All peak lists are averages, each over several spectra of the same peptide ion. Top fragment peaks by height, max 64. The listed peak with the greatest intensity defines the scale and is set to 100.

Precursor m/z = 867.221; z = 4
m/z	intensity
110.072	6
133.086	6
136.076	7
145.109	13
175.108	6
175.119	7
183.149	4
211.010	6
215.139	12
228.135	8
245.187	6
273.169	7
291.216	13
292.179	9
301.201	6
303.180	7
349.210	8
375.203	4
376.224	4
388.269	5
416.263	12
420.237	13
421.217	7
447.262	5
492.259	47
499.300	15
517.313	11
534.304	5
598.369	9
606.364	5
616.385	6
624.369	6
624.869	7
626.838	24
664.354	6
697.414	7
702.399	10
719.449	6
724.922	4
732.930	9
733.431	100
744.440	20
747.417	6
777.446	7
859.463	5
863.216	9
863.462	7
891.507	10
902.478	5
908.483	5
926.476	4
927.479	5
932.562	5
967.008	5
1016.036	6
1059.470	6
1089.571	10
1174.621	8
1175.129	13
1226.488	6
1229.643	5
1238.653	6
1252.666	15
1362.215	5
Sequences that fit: {"(itraq4)-SALTVQFVQGIFVEK(itraq4)YDPTIEDSYRK(itraq4)": "99%"}
PTMs: an iTRAQ 4-plex tag on the N-terminus, an iTRAQ 4-plex tag on K15 and an iTRAQ 4-plex tag on K26; Calculated mass: 3464.8557 Da; Share of listed intensity explained: 37%; Bond coverage: 13 of 25; Residues whose order the peaks leave open: S1-A2, G10-I11, V13-D17, P18-D22, S23-R25
Identified fragments:
136.076,imm Y
145.109,whole tag
291.216,y1
303.180,b2
349.210,y4²⁺
375.203,VQF internal
388.269,a3
416.263,b3
499.300,b4-H2O
517.313,b4
598.369,b5-H2O
616.385,b5
626.838,y9²⁺
697.414,y4
744.440,b6
891.507,b7
1016.036,y14²⁺
1089.571,y15²⁺
1174.621,y17²⁺
1175.129,y17²⁺+i
1229.643,y18-H2O²⁺
1238.653,y18²⁺
1252.666,y9

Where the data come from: Sample from Plasmodium falciparum. Ions fragmented via HCD.